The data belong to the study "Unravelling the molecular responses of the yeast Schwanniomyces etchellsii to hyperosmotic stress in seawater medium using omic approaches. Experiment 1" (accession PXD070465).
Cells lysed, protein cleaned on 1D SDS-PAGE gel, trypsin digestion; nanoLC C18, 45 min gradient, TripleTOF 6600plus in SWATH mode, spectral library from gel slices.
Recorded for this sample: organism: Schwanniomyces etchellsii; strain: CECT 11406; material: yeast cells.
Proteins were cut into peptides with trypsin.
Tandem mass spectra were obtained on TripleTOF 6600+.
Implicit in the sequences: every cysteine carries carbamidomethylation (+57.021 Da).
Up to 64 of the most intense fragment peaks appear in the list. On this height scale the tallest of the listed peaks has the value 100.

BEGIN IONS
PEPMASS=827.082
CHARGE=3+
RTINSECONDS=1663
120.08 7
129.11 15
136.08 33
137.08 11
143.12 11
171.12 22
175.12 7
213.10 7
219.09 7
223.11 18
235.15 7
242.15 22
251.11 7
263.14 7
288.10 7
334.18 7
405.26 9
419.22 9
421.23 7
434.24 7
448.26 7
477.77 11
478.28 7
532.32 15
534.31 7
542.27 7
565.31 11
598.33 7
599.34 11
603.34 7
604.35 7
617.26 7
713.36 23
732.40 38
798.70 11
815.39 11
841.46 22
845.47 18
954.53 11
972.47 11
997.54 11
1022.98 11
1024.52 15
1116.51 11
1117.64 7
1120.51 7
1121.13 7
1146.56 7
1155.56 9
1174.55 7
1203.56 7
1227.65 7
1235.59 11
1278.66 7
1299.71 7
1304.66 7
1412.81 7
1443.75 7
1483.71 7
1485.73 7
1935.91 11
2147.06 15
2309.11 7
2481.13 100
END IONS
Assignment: AVYVLGTHGVFTDNCLEALNASK
Certainty: highly likely, 90%
Formula: C109H171N29O35S
Calculated monoisotopic mass: 2478.2213 Da
Stretches of unproven order: A1-V2, V4-G6, T7-H8, G9-V10, F11-C15, E17-L19, N20-K23
Ion assignments: y4 419.22 | y7 732.40 | y8 845.47 | y21 2309.11 | b2 171.12 | b3 334.18 | b6 603.34 | b8 841.46 | b8^2+ 421.23 | b10 997.54 | y21-NH3^2+ 1146.56 | b12-H2O 1227.65 | a2 143.12 | imm. F 120.08 | imm. Y 136.08